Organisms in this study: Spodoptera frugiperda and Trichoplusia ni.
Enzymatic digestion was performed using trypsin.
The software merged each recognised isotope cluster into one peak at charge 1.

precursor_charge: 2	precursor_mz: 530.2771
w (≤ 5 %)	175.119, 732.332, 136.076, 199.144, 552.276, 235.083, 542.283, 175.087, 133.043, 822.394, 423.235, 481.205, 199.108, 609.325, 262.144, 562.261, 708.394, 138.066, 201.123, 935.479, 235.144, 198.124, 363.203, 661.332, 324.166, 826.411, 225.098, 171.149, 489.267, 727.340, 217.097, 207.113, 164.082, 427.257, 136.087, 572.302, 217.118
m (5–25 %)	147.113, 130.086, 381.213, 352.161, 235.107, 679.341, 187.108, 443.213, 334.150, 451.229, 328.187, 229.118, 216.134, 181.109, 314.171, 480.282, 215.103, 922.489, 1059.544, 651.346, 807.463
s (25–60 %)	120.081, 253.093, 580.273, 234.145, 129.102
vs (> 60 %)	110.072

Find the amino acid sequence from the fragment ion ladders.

Taking the precursor at m/z 530.2771 with its charge of 2+, we get a neutral mass of 1058.540 Da.

The y-ion series, read from the C-terminus, with a start of 19.018 (water plus a proton):
y1 147.113: +128.095 = K
y2 234.145: +87.032 = S
y3 381.213: +147.068 = F
y4 480.282: +99.069 = V
y5 609.325: +129.043 = E
y6 708.394: +99.069 = V
y7 807.463: +99.069 = V
y8 922.489: +115.026 = D
Going from the last y ion to the whole peptide (MH+): 137.06 = H

Start at 1.007 (a proton) and follow the b series from the N-terminus:
b2 253.093: +252.086 = tentatively D + H, order unknown
b3 352.161: +99.068 = V
b4 451.229: +99.068 = V
b5 580.273: +129.044 = E
b6 679.341: +99.068 = V
b7 826.411: +147.070 = F
Gap between the last b ion and the whole peptide (MH+, less water): 215.13 = tentatively K + S, order unknown

The matched sequence, HDVVEVFSK, has a theoretical mass of 1058.540 Da.

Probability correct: 99%
Assigned peaks: 147.113 = y1, 234.145 = y2, 381.213 = y3, 480.282 = y4, 609.325 = y5, 708.394 = y6, 807.463 = y7, 922.489 = y8, 253.093 = b2, 352.161 = b3, 451.229 = b4, 580.273 = b5, 679.341 = b6, 826.411 = b7, 129.102 = y1-H2O, 130.086 = y1-NH3, 216.134 = y2-H2O, 217.118 = y2-NH3, 363.203 = y3-H2O, 235.083 = b2-H2O, 334.150 = b3-H2O, 562.261 = b5-H2O, 661.332 = b6-H2O, 225.098 = a2, 324.166 = a3, 423.235 = a4, 552.276 = a5, 651.346 = a6, 1059.544 = precursor, 171.149 = internal VV-CO, 187.108 = internal DV-CO, 199.144 = internal VV, 201.123 = internal VE-CO, 207.113 = internal FS-CO, 215.103 = internal DV, 217.097 = internal FS-H2O, 229.118 = internal VE, 235.107 = internal FS, 314.171 = internal DVV, 328.187 = internal VVE, 427.257 = internal VVEV, 443.213 = internal DVVE, 110.072 = imm H, 120.081 = imm F